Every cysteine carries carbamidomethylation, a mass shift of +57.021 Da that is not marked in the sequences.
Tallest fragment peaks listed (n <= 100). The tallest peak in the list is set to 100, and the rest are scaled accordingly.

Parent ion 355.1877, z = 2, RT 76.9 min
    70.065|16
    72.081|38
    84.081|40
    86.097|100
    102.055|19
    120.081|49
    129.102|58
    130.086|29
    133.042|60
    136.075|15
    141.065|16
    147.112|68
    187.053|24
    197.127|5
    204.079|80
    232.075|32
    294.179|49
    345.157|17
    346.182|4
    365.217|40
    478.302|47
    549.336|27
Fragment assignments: {"147.112": "y1 +K", "294.179": "y2 +F", "365.217": "y3 +A", "345.157": "b4", "129.102": "y1-H2O", "130.086": "y1-NH3", "346.182": "precursor-H2O(2+)", "72.081": "V immonium", "84.081": "K-NH3 immonium", "120.081": "F immonium"}
Best match: VMGGAFK
Reliability: 0.90
Other possibilities: none close
Modifications: none
Matched intensity: 47%
Protein: Glycosyltransferase (DKY63_27920, A0A2Z4RQX9)
Position in protein: 254-260
Organism: Pseudomonas putida
Order not fixed by the main ion series: V1-G4

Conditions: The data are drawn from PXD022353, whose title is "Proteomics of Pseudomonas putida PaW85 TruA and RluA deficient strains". Sample: Pseudomonas putida KT2440. Experimental condition: strain: PaW85 (KT2440 isogenic); material: whole cells; genotype: rluA deletion; medium: M9 glucose + casamino acids; time: mid-log phase. Enzymatic digestion was performed using trypsin. MS/MS acquired on LTQ Orbitrap XL.